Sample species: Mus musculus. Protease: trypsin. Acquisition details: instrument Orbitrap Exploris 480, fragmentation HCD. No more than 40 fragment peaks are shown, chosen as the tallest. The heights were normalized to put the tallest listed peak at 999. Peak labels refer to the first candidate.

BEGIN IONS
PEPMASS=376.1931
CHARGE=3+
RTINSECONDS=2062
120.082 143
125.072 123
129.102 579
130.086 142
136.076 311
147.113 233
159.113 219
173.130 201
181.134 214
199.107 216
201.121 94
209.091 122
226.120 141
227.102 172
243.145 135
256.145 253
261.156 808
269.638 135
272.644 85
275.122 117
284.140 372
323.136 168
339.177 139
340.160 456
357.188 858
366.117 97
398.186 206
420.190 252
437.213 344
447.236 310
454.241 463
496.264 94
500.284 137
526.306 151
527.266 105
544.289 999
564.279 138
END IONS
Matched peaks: 147.113 y(1) +K; 261.156 y(2) +N; 447.236 y(3) +W; 544.289 y(4) +P; 272.644 y(4)^2; 243.145 b(2) +KN; 357.188 b(3) +N; 454.241 b(4) +P; 129.102 y(1)-H2O; 130.086 y(1)-NH3; 527.266 y(4)-NH3; 226.120 b(2)-NH3; 339.177 b(3)-H2O; 340.160 b(3)-NH3; 437.213 b(4)-NH3; 199.107 int PE-CO; 209.091 int PE-H2O; 227.102 int PE; 256.145 int PW-CO; 284.140 int PW
Likeliest peptide: KNNPEPWNK
Assignment confidence: 0.99
Alternatives: none
Modified residues: none | Theoretical neutral mass: 1125.5567 Da | Intensity explained: 71% | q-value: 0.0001 | Source protein: Cytochrome c oxidase subunit NDUFA4 (Ndufa4, Q62425) | Species: Mus musculus